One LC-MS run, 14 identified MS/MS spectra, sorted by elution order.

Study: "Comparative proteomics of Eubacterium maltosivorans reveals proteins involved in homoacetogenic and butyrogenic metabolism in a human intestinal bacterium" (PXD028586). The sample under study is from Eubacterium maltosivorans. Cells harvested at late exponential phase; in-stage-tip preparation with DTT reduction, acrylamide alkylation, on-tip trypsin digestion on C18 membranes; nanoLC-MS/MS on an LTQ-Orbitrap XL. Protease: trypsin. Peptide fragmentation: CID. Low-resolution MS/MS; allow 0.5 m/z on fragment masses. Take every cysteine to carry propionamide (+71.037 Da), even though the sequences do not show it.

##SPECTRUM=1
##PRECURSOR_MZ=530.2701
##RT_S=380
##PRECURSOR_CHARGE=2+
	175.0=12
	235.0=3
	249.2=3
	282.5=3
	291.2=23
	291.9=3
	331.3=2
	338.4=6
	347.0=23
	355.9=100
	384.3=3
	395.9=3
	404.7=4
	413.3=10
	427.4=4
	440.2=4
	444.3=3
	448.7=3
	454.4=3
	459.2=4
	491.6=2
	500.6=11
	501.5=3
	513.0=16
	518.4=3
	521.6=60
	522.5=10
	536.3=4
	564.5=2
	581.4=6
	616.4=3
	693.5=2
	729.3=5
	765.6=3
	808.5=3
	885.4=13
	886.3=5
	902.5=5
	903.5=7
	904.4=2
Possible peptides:
- YADEHIRR, 99%
Error: -0.1 ppm | Bond coverage: 7 of 7 | Residues the ladder does not order: none
Fragment matches: 175.0 is y1, 235.0 is b2, 291.2 is y4^2, 331.3 is y2, 347.0 is y5-H2O^2, 355.9 is y5^2, 413.3 is y6^2, 444.3 is y3, 448.7 is y7^2, 521.6 is p-H2O^2, 581.4 is y4, 616.4 is b5, 729.3 is b6, 885.4 is b7, 886.3 is b7 M+1

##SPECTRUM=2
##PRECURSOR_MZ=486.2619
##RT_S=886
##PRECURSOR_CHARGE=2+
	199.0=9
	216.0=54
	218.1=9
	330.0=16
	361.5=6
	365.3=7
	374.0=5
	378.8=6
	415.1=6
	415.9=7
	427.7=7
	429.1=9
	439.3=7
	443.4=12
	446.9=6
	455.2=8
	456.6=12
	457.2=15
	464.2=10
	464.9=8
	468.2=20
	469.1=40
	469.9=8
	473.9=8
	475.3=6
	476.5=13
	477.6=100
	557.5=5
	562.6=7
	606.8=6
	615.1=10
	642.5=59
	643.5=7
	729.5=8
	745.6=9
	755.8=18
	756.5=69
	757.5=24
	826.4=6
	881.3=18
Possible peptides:
- TNNPDVLAK, 90%
Error: +0.9 ppm | Bond coverage: 3 of 8 | Residues the ladder does not order: T1-N2, P4-L7, A8-K9
Fragment matches: 199.0 is b2-NH3, 216.0 is b2, 218.1 is y2, 330.0 is b3, 378.8 is y7^2, 477.6 is p-H2O^2, 642.5 is y6, 643.5 is y6 M+1, 756.5 is y7, 757.5 is y7 M+1

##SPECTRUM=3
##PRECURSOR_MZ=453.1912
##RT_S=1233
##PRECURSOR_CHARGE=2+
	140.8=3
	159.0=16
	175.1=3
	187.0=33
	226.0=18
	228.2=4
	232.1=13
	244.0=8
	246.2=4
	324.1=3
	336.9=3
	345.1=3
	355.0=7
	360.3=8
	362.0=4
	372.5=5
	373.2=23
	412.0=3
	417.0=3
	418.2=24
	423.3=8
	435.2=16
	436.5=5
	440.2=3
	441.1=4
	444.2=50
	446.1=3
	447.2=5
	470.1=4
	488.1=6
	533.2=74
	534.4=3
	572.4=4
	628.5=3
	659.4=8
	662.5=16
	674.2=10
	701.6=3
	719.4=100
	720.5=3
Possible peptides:
- DAGEDWGR, 99%
Error: +0.4 ppm | Bond coverage: 6 of 7 | Residues the ladder does not order: D1-A2
Fragment matches: 175.1 is y1, 187.0 is b2, 226.0 is b3-H2O, 232.1 is y2, 244.0 is b3, 360.3 is y6^2, 373.2 is b4, 418.2 is y3, 444.2 is p-H2O^2, 470.1 is b5-H2O, 488.1 is b5, 533.2 is y4, 534.4 is y4 M+1, 662.5 is y5, 674.2 is b6, 719.4 is y6, 720.5 is y6 M+1

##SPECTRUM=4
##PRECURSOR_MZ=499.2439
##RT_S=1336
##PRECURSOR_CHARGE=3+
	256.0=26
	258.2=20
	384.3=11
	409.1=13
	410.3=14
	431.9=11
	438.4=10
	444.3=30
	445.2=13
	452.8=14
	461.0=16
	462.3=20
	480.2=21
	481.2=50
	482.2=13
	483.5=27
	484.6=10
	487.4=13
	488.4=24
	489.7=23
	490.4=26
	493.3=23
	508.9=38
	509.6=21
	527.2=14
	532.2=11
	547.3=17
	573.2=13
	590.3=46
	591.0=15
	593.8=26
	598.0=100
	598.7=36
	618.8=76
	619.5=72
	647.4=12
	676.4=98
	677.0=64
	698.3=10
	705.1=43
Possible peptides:
- SGDGYEASRGELVR, 99%
Error: +2.4 ppm | Bond coverage: 9 of 13 | Residues the ladder does not order: G10-R14
Fragment matches: 384.3 is b8^2, 409.1 is y7^2, 444.3 is y8^2, 462.3 is b9^2 or b5-H2O, 480.2 is b5, 508.9 is y9^2, 573.2 is y5, 590.3 is y10^2, 618.8 is y11^2, 676.4 is y12^2, 705.1 is y13^2

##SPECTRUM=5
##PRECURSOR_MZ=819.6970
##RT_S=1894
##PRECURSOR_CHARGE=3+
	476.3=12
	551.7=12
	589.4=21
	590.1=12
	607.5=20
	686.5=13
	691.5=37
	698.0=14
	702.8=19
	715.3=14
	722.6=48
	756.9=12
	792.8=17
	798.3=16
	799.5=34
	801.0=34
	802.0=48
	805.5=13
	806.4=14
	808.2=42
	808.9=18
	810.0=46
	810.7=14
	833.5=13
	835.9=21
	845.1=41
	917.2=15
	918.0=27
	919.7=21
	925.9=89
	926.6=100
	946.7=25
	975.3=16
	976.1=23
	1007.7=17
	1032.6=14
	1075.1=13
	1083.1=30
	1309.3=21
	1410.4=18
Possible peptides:
- EYTNVYSNDGHNVDNAETMKR, 90%
Error: +1.2 ppm | Bond coverage: 8 of 20 | Residues the ladder does not order: E1-Y2, Y6-S7, N8-D9, G10-H11, V13-R21
Fragment matches: 589.4 is y10^2, 607.5 is b5, 686.5 is y12^2, 698.0 is b12^2, 722.6 is y19^3, 801.0 is y14^2, 925.9 is y16^2, 975.3 is y17^2, 1032.6 is y18^2, 1083.1 is y19^2

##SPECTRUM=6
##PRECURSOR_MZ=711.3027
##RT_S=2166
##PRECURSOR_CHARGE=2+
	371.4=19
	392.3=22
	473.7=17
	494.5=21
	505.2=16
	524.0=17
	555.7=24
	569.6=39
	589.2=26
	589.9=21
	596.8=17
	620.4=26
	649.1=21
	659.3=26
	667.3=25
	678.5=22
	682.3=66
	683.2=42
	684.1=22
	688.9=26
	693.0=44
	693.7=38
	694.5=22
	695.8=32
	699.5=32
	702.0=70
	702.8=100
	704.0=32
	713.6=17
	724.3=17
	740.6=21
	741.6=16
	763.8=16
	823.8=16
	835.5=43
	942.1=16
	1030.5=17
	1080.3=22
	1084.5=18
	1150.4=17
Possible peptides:
- DPENMTNLDACK, 90%
Error: -3.8 ppm | Bond coverage: 3 of 11 | Residues the ladder does not order: D1-M5, T6-N7, L8-D9, A10-K12
Fragment matches: 392.3 is y3, 620.4 is y5, 702.8 is p-H2O^2, 835.5 is y7, 1030.5 is b9, 1084.5 is b10-NH3

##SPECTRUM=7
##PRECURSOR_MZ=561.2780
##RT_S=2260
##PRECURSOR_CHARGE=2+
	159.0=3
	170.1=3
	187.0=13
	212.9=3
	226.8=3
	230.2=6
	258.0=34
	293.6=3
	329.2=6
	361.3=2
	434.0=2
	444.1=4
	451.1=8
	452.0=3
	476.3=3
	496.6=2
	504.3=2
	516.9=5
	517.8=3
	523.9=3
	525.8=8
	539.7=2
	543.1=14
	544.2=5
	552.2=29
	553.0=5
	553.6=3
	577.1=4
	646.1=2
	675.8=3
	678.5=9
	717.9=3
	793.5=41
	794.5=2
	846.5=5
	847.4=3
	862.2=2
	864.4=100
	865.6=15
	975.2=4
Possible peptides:
- AWADTTDTIK, 99%
Error: +1.2 ppm | Bond coverage: 9 of 9 | Residues the ladder does not order: none
Fragment matches: 159.0 is W immonium, 230.2 is a2, 258.0 is b2, 329.2 is b3, 361.3 is y3, 444.1 is b4, 476.3 is y4, 525.8 is y9^2, 552.2 is p-H2O^2, 577.1 is y5, 646.1 is b6, 678.5 is y6, 793.5 is y7, 794.5 is y7 M+1, 846.5 is y8-H2O, 862.2 is b8, 864.4 is y8, 865.6 is y8 M+1, 975.2 is b9

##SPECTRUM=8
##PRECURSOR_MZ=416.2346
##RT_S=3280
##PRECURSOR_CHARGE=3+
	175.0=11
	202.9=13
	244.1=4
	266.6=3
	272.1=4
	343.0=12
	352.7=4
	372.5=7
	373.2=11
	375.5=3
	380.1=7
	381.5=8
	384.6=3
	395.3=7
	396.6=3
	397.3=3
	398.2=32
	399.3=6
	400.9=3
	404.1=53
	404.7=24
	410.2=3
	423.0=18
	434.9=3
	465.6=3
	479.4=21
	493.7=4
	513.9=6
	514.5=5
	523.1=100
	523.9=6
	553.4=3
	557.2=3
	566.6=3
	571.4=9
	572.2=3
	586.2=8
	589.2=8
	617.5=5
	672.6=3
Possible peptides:
- DSSLVKEDLLK, 99%
Error: +0.3 ppm | Bond coverage: 5 of 10 | Residues the ladder does not order: D1-S2, V5-K6, D8-K11
Fragment matches: 175.0 is a2, 202.9 is b2, 272.1 is b3-H2O, 343.0 is y9-H2O^3, 373.2 is y3 or y6^2, 380.1 is b7^2, 423.0 is y7^2, 479.4 is y8^2, 523.1 is y9^2, 617.5 is y5

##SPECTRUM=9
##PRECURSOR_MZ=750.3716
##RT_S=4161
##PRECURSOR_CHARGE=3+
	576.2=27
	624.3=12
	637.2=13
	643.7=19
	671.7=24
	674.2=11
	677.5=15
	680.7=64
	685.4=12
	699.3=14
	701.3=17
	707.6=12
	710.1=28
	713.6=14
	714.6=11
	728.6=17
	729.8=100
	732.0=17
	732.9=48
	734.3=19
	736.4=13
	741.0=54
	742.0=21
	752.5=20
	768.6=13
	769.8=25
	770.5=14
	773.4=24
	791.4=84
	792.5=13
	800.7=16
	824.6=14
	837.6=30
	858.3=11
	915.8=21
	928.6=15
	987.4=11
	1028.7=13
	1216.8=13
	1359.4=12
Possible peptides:
- LGAEVTCIEKDEVGGTCLNR, 90%
Error: +4.5 ppm | Bond coverage: 7 of 19 | Residues the ladder does not order: L1-I8, K10-E12, C17-R20
Fragment matches: 576.2 is y4, 677.5 is y5, 680.7 is b12^2, 729.8 is b13^2, 734.3 is y6, 773.4 is y7-H2O, 791.4 is y7, 792.5 is y7 M+1, 837.6 is b16^2, 858.3 is b8, 987.4 is b9

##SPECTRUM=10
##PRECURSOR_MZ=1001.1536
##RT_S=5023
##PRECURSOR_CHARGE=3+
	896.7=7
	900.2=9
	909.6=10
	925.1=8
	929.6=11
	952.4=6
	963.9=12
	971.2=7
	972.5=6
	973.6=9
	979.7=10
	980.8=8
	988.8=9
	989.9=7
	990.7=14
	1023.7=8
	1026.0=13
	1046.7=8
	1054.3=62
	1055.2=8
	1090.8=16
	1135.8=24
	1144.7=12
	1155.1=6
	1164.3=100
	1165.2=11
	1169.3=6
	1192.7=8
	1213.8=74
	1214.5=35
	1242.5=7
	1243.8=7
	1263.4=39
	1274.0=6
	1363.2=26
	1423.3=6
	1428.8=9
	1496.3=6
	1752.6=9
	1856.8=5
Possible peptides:
- IYAEVVGYGASCDAHHITAPLEDGSGAVK, 90%
Error: +3.4 ppm | Bond coverage: 13 of 28 | Residues the ladder does not order: A3-E4, S11-I17, P20-D23, G24-K29
Fragment matches: 929.6 is b17^2, 952.4 is b9, 963.9 is y28^3, 971.2 is b18-H2O^2, 972.5 is y10, 979.7 is b18^2, 1023.7 is b10, 1026.0 is y20^2, 1054.3 is y21^2, 1135.8 is y22^2, 1144.7 is y12, 1155.1 is y23-H2O^2, 1164.3 is y23^2, 1213.8 is y24^2, 1242.5 is b23^2, 1263.4 is y25^2, 1363.2 is y27^2

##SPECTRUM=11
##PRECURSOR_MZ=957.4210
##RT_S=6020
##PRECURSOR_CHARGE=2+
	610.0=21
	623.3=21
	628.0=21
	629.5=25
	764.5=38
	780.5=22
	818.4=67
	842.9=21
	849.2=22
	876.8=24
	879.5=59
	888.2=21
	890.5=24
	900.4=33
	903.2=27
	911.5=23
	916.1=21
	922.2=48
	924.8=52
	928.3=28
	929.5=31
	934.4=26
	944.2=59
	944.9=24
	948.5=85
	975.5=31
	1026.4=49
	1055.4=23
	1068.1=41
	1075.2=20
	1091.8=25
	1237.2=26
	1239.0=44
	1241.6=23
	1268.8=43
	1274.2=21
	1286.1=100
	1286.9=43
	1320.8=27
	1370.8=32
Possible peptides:
- YDFSDPYFDSGVGM(ox)AVK, 90%
Error: +4.4 ppm | Bond coverage: 4 of 16 | Residues the ladder does not order: Y1-D2, F3-Y7, S10-K17
Fragment matches: 764.5 is y8, 818.4 is y15^2, 879.5 is y9, 888.2 is b7, 948.5 is p-H2O^2, 1026.4 is y10

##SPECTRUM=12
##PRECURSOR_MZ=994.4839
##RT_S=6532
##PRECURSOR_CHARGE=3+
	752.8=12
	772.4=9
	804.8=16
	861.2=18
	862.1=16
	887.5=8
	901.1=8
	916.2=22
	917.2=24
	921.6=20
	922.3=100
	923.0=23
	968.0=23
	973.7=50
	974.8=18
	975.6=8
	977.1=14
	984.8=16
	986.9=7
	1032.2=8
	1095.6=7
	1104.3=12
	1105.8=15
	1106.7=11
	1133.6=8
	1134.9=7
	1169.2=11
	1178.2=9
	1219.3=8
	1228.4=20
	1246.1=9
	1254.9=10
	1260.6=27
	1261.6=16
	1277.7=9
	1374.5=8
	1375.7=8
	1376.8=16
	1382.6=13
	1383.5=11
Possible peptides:
- FAPIVTM(ox)THSSKYQNPEFDALLNEGR, 90%
Error: -3.0 ppm | Bond coverage: 7 of 25 | Residues the ladder does not order: F1-A2, P3-H9, S10-Q14, P16-F18, A20-E24, G25-R26
Fragment matches: 772.4 is y7, 804.8 is b14^2, 887.5 is y8, 901.1 is b16-H2O^2, 984.8 is y17^2, 1105.8 is b19^2, 1260.6 is y11, 1261.6 is y11 M+1, 1374.5 is y12, 1375.7 is b24^2, 1382.6 is y24^2

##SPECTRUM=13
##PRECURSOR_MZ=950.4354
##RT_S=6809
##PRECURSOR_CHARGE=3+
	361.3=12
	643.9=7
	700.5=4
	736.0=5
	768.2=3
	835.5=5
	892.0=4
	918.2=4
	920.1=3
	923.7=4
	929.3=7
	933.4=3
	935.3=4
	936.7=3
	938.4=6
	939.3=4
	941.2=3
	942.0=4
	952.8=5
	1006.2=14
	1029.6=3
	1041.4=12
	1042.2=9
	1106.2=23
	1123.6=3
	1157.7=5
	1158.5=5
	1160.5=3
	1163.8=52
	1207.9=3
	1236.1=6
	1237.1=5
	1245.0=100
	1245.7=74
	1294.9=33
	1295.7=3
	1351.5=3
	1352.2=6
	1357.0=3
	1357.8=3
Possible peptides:
- M(ox)NVYDEANNLAQALKESNEYQNFK, 99%
Error: -4.6 ppm | Bond coverage: 13 of 23 | Residues the ladder does not order: M1-N2, A11-Q12, K15-E16, S17-Y20, Q21-K24
Fragment matches: 361.3 is b3, 643.9 is y10^2, 700.5 is y11^2, 736.0 is y12^2, 768.2 is b6, 835.5 is y14^2, 892.0 is y15^2, 1006.2 is y17^2, 1029.6 is y8, 1041.4 is y18^2, 1106.2 is y19^2, 1157.7 is b20^2, 1163.8 is y20^2, 1236.1 is y21-H2O^2, 1245.0 is y21^2, 1294.9 is y22^2

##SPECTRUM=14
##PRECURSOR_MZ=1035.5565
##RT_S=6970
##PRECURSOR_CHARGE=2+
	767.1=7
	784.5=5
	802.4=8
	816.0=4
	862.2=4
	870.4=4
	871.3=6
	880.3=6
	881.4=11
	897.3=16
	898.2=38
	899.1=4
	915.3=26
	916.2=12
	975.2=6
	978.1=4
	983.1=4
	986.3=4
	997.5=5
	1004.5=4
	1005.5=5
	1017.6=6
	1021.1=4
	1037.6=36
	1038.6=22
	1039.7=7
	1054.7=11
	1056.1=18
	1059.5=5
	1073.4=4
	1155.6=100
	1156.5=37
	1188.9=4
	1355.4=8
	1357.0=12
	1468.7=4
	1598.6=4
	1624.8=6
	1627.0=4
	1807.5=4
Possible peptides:
- INNMEITVPEGITVLEAAR, 90%
Error: +7.6 ppm | Bond coverage: 3 of 18 | Residues the ladder does not order: I1-E5, I6-V8, P9-L15, E16-R19
Fragment matches: 897.3 is b8-H2O, 898.2 is b8-NH3, 899.1 is b8-NH3 M+1, 915.3 is b8, 916.2 is b8 M+1, 1155.6 is y11, 1156.5 is y11 M+1, 1468.7 is y14, 1624.8 is b15